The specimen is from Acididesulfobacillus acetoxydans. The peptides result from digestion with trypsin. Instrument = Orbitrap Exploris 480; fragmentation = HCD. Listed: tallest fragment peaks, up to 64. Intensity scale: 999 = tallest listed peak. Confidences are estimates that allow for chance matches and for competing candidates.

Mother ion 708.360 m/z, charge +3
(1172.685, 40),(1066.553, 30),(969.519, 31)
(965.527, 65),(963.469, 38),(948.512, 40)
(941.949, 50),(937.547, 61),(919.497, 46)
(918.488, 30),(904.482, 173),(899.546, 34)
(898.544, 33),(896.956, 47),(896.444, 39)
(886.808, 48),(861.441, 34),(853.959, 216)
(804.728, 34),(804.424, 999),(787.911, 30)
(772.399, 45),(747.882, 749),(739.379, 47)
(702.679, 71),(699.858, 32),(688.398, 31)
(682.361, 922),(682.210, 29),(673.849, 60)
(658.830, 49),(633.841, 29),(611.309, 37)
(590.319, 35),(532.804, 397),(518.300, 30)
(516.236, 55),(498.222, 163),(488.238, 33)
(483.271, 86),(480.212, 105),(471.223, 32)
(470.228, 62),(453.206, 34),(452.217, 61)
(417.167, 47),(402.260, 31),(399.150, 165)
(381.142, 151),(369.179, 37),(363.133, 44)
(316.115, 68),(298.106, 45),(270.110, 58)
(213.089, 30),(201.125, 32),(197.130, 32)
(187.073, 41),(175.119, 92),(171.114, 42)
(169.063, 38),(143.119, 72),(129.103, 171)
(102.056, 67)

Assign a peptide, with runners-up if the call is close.
EGETVIMPSDVPHSLEARR
P(correct): 0.99
Could also be: none

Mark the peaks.
175.119 -> y1 +R, 402.260 -> y3 +AR, 965.527 -> y8, 483.271 -> y8^2, 532.804 -> y9^2 +V, 590.319 -> y10^2 +D, 633.841 -> y11^2 +S, 682.361 -> y12^2 +P, 747.882 -> y13^2 +M, 804.424 -> y14^2 +I, 853.959 -> y15^2 +V, 904.482 -> y16^2 +T, 187.073 -> b2 +EG, 316.115 -> b3 +E, 417.167 -> b4 +T, 516.236 -> b5 +V, 948.512 -> y8-17, 673.849 -> y12-17^2, 169.063 -> b2-18, 298.106 -> b3-18, 399.150 -> b4-18, 498.222 -> b5-18, 611.309 -> b6-18, 102.056 -> a1, 488.238 -> a5, 702.679 -> prec-17^3, 197.130 -> internal VP, 201.125 -> internal TV

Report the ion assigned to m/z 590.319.
m/z 590.319: y10^2, the last 10 residues (DVPHSLEARR), charge 2+.

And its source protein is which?
Cupin domain protein (DEACI_0772, A0A8S0W3G4), residues 82 to 100.

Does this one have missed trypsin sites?
1, on the C-terminal side of R18.

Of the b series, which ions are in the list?
b2, b3, b4 and b5.